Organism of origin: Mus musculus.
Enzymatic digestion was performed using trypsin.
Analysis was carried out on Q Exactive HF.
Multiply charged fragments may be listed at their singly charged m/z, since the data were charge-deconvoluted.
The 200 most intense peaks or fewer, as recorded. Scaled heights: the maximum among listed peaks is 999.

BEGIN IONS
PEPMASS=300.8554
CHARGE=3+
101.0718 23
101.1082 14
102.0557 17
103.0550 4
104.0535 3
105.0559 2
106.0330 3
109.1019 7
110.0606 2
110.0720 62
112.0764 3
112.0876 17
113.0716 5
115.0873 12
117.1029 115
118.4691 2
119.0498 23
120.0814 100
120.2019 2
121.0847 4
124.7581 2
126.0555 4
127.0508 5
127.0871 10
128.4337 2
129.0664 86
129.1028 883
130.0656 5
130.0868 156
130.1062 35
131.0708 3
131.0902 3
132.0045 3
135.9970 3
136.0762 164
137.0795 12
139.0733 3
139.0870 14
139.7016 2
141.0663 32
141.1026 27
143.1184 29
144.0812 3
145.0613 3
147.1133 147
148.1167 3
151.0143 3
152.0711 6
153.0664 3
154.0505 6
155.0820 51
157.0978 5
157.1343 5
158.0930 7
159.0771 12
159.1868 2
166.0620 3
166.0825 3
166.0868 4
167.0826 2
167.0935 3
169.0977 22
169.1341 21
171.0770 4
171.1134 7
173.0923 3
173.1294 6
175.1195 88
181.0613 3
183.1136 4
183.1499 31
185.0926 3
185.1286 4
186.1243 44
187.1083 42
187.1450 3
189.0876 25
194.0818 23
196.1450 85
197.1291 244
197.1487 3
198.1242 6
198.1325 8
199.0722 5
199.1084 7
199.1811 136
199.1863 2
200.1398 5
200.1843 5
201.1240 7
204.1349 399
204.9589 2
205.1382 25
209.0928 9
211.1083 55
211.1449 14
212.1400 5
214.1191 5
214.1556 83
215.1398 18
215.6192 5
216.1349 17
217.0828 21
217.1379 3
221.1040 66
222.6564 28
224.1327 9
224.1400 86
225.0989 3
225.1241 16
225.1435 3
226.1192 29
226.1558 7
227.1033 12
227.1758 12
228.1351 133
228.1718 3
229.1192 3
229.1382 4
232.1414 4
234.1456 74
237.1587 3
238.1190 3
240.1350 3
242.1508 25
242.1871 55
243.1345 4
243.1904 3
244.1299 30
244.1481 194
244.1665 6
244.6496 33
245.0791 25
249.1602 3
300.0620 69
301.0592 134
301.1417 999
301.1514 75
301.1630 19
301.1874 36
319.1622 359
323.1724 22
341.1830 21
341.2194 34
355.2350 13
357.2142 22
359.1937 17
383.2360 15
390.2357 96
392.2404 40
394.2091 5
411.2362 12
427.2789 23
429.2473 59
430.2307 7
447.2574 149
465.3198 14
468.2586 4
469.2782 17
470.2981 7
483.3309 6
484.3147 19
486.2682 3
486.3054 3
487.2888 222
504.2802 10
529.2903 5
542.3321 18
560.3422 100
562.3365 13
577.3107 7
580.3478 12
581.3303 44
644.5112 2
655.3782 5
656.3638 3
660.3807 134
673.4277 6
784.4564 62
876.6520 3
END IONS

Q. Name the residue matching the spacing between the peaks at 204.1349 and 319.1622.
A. Between the peaks lies a gap of 115.0273, matching asparagine (N) with deamidation, for which the residue mass is 115.0269.

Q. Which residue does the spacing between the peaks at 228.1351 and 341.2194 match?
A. It works out to 113.0843, which fits leucine or isoleucine (L/I) (residue mass 113.0841).

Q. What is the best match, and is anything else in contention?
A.
1. VQLIKN[Deamidated]GK	very high

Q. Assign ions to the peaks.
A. 101.0718 Imm-Q, 101.1082 Imm-K, 129.1028 y1-H2O, 130.0868 y1-NH3, 130.1062 y1-H2O isotope, 131.0902 y1-NH3 isotope, 147.1133 y1, 148.1167 y1 isotope, 186.1243 y2-H2O, 187.1083 y2-NH3, 200.1398 a2, 204.1349 y2, 205.1382 y2 isotope, 211.1083 b2-NH3, 215.6192 y4-NH3²⁺, 224.1327 y4²⁺, 228.1351 b2, 229.1382 b2 isotope, 301.1514 y3-H2O, 319.1622 y3, 341.2194 b3, 355.2350 int(QLI), 357.2142 int(IKN[Deamidated]), 429.2473 y4-H2O, 430.2307 y4-NH3, 447.2574 y4, 470.2981 int(LIKN[Deamidated]), 483.3309 int(QLIK), 560.3422 y5, 673.4277 y6, 784.4564 y7-NH3

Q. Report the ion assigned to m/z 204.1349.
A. m/z 204.1349 represents y2, namely the last 2 residues (GK), charge 1+.

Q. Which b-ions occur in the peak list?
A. b2 and b3.